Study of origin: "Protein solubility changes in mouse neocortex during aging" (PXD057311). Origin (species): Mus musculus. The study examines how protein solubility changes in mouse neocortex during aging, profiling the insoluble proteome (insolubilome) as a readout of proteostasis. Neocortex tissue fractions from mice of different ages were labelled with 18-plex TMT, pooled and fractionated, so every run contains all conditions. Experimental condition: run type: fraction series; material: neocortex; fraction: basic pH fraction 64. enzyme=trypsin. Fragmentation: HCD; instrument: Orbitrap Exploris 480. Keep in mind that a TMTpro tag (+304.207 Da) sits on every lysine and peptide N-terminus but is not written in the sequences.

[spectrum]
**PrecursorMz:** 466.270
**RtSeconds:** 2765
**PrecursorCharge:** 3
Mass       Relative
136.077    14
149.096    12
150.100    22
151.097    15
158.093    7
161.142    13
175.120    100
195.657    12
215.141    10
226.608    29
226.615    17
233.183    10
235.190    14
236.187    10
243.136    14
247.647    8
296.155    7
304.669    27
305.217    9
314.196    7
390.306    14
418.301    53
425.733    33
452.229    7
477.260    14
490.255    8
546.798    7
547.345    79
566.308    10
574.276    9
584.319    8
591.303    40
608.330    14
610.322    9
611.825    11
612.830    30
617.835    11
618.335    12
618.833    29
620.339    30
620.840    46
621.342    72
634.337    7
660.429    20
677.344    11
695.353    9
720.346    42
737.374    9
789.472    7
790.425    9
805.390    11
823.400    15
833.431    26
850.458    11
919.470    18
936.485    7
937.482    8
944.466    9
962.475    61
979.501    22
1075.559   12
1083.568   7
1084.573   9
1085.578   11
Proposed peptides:
#1 IELENYRR: 99%
Mods: only the fixed ones
Chemical formula: C55[13C]7H102N16[15N]2O18
Calculated mass: 1395.7795 Da
Explained intensity: 53%
Protein match: [F-actin]-monooxygenase MICAL3 (Mical3, Q8CJ19)
Position in protein: 891-898
Organism: Mus musculus
Labelled peaks: 136.077 immonium Y | 158.093 y1-NH3+ | 175.120 y1+ | 215.141 internal EL-CO | 243.136 internal EL | 247.647 y3++ | 296.155 y4-NH3++ | 304.669 y4++ | 305.217 tag ion | 314.196 y2-NH3+ | 390.306 a1+ | 418.301 b1+ | 425.733 y6++ | 477.260 y3-NH3+ | 490.255 y7++ | 547.345 b2+ | 591.303 y4-NH3+ | 608.330 y4+ | 660.429 b3+ | 720.346 y5-NH3+ | 737.374 y5+ | 789.472 b4+ | 833.431 y6-NH3+ | 850.458 y6+ | 962.475 y7-NH3+ | 979.501 y7+